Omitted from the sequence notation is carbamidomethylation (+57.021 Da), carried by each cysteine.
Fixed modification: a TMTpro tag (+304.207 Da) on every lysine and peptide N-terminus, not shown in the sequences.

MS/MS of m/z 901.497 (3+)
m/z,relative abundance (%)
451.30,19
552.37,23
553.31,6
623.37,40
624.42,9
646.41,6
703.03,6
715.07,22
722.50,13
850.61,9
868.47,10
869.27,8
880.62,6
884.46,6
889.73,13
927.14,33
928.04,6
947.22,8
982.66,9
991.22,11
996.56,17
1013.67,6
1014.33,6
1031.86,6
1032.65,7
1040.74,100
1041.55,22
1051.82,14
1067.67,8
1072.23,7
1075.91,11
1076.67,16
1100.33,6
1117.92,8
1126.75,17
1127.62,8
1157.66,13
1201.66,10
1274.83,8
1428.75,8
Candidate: LGVN[Deamidated]NNQGVNIFNYQVATK 30%; alternatively LGVNN[Deamidated]NQGVNIFNYQVATK 30%; alternatively LGVNNN[Deamidated]QGVNIFNYQVATK 25%; alternatively LGVNNNQ[Deamidated]GVNIFNYQVATK 5%
From protein: Rabankyrin-5 (ANKFY1, Q9P2R3)
What each peak is (best match):
451.30 y1
552.37 y2
553.31 y2 iso1
623.37 y3
624.42 y3 iso1
715.07 b11++
722.50 y4
850.61 y5
884.46 y13-H2O++
927.14 b14++
991.22 b15++
996.56 y6-NH3
1013.67 y6
1040.74 b16++
1075.91 b17++
1126.75 b18++
1127.62 y7
1201.66 b9
1274.83 y8
1428.75 b11

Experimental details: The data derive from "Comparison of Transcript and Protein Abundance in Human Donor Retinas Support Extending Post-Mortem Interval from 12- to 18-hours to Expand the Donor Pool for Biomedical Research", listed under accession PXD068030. Source organism: Homo sapiens. Enzyme used for proteolysis: trypsin. How were the spectra acquired? On Orbitrap Eclipse, using CID. Fragment masses are of low resolution, good to about 0.5 m/z.